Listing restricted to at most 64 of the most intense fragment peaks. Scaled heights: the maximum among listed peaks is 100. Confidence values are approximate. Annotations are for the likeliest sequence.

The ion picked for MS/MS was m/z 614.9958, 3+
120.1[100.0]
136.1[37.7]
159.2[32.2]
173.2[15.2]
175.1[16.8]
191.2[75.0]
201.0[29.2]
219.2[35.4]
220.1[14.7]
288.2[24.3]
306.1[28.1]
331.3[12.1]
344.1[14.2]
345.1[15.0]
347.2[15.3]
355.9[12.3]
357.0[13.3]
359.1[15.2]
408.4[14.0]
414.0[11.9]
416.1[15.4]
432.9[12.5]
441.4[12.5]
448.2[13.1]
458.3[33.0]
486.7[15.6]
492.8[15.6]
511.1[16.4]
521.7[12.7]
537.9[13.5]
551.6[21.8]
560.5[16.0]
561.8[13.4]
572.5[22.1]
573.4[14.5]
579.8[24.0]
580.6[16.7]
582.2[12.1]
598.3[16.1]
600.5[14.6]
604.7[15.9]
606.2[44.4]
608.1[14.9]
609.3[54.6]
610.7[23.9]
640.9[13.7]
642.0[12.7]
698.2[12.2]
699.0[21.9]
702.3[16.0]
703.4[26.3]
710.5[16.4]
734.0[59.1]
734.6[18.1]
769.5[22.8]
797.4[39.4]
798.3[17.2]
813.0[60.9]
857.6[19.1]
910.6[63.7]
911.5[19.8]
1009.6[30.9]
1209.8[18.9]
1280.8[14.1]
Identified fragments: 175.1 -> y1 +R; 288.2 -> y2 +I; 458.3 -> y4 +GI; 710.5 -> y6 +HD; 355.9 -> y6^2; 797.4 -> y7 +S; 910.6 -> y8 +L; 1009.6 -> y9 +V; 1209.8 -> y11 +SL; 1280.8 -> y12 +A; 640.9 -> y12^2; 698.2 -> y13^2 +D; 734.0 -> y14^2 +A; 813.0 -> y16^2 +SA; 219.2 -> b2 +FA; 306.1 -> b3 +S; 448.2 -> b5 +AA; 359.1 -> b4-18; 191.2 -> a2; 201.0 -> b2-18 or y3^2; 769.5 -> y15^2 or b16-18^2; 609.3 -> prec-18^3; 120.1 -> Imm-F; 798.3 -> y7 13C; 911.5 -> y8 13C
Best hit: FASAADASLVLSHDGIIR
Conf.: 0.99
Lower-ranked matches: none
Chemical formula: C81H131N23O26
Calculated mass: 1841.9636 Da
Explained intensity: 54%
Cleavages seen: 13 of 17
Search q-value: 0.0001
Measured neutral mass: 1841.966 Da

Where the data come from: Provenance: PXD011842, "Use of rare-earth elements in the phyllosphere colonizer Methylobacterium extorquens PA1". Sample organism: Methylorubrum extorquens PA1. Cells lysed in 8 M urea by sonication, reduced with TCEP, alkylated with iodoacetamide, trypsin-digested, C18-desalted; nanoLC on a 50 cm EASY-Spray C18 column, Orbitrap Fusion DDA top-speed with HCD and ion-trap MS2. Sample conditions: strain: PA1; material: bacterial cells; setting: in planta (Arabidopsis thaliana phyllosphere). The digest was prepared with trypsin. Mass spectrometer: Orbitrap Fusion. Fragmentation method: HCD. MS2 resolution: low (0.5 m/z tolerance).